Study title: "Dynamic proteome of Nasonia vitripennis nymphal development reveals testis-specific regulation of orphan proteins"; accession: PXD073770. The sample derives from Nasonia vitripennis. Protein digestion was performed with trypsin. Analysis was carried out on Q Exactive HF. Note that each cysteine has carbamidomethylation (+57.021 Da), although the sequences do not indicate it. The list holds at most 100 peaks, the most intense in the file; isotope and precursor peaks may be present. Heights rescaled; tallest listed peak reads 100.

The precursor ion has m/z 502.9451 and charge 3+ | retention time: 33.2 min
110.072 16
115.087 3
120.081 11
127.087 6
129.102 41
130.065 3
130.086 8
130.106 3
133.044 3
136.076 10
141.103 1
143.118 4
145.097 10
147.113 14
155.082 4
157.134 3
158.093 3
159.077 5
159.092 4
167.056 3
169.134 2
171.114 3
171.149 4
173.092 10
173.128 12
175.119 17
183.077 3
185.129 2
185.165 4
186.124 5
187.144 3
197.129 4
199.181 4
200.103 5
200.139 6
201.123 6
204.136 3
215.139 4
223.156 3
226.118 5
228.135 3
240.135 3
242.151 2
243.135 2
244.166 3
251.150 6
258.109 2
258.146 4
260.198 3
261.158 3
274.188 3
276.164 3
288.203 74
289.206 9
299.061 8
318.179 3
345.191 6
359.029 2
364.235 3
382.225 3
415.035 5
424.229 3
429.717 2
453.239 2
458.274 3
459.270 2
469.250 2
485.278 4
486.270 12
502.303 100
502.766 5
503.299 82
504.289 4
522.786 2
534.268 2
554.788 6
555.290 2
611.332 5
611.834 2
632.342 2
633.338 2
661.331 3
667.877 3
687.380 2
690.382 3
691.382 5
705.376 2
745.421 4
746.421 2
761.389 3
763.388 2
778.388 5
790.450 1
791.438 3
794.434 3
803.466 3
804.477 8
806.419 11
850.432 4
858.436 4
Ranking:
  TALLHIHNM(ox)ALTR, secure
Modified residues: oxidation on M9 | Elemental formula: C65H111N21O18S | Theoretical neutral mass: 1505.8137 Da | Precursor mass error: -0.1 ppm | Protein: GPR158/179 extracellular domain-containing protein (100118177, A0A7M7G419) | Protein positions: 98-110 | Species: Nasonia vitripennis | Residues the ladder does not order: T1-A2, H5-I6, H7-L11
Matched peaks: 110.072 imm H, 145.097 a2, 155.082 b2-18, 158.093 y1-17, 173.092 b2, 175.119 y1, 186.124 y3-18^2, 276.164 y2, 429.717 y7^2, 522.786 y9-64^2, 554.788 y9^2, 555.290 y9^2 iso1, 611.332 y10^2, 611.834 y10^2 iso1, 667.877 y11^2, 858.436 y7